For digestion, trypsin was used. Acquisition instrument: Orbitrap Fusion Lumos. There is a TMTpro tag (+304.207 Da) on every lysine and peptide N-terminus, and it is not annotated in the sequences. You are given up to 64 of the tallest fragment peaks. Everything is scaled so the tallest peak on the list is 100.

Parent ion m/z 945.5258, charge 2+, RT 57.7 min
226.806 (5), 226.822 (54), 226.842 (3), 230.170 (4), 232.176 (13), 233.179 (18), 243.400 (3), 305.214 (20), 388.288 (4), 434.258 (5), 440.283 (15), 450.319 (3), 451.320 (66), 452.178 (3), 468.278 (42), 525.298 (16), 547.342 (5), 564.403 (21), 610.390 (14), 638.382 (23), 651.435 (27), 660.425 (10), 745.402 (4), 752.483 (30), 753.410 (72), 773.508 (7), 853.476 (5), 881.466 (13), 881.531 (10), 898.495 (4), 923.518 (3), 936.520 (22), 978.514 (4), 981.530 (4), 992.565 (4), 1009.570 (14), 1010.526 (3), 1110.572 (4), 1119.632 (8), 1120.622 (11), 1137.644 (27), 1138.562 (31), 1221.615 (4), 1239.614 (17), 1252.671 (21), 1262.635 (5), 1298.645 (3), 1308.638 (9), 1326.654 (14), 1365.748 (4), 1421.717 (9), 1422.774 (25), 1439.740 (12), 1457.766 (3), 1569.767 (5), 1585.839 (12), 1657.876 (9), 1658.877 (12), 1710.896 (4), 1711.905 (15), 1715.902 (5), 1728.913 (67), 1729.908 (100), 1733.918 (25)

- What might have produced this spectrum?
  YGIDQQETSLK
Chance of being right: 0.99

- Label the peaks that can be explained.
  - cleaved tag, 305.21
- a1, 440.28
- y1, 451.32
- b1, 468.28
- b2, 525.30
- y2, 564.40
- a3, 610.39
- b3, 638.38
- y3, 651.44
- y4, 752.48
- b4, 753.41
- a5, 853.48
- b5, 881.47
- y5, 881.53
- prec-H2O(2+), 936.52
- y6-NH3, 992.57
- a7, 1110.57
- y7-H2O, 1119.63
- y7-NH3, 1120.62
- y7, 1137.64
- b7, 1138.56
- b8-H2O, 1221.62
- b8, 1239.61
- y8, 1252.67
- a9, 1298.65
- b9-H2O, 1308.64
- b9, 1326.65
- y9, 1365.75
- b10-H2O, 1421.72
- y10, 1422.77
- b10, 1439.74